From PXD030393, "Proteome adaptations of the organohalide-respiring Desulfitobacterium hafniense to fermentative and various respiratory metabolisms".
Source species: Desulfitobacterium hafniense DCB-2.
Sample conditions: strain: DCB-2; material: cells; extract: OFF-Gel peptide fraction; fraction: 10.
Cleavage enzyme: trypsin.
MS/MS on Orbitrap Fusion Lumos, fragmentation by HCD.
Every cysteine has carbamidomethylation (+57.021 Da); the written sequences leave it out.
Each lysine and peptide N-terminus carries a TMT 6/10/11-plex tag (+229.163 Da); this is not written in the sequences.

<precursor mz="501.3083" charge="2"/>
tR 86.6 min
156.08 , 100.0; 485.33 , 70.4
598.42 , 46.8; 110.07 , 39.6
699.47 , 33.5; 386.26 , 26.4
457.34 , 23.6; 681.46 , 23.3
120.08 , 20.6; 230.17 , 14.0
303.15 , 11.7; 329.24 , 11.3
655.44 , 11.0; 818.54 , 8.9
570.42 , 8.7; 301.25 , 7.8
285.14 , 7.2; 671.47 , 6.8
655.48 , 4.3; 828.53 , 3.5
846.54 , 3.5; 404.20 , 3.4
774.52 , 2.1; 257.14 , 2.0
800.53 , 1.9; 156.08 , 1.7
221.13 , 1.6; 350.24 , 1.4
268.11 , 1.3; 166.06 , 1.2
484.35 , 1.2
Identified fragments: 156.08 -> y(1) +H; 303.15 -> y(2) +F; 404.20 -> y(3) +T; 329.24 -> b(1) +V; 386.26 -> b(2) +G; 485.33 -> b(3) +V; 598.42 -> b(4) +I; 699.47 -> b(5) +T; 846.54 -> b(6) +F; 285.14 -> y(2)-H2O; 681.46 -> b(5)-H2O; 828.53 -> b(6)-H2O; 301.25 -> a(1); 457.34 -> a(3); 570.42 -> a(4); 671.47 -> a(5); 818.54 -> a(6); 110.07 -> imm. H; 120.08 -> imm. F; 230.17 -> tag ion
Matches:
1. VGVITFH, probability 99%
Mods: only the fixed ones | Theoretical neutral mass: 1000.5909 Da | Precursor mass error: +11.2 ppm | Intensity explained: 94% | Backbone bonds with an ion: 6 of 6 | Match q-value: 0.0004 | Species: Desulfitobacterium hafniense | Observed mass: 1000.602 Da | Cleavage: one end was not made by the enzyme | Stretches of unproven order: none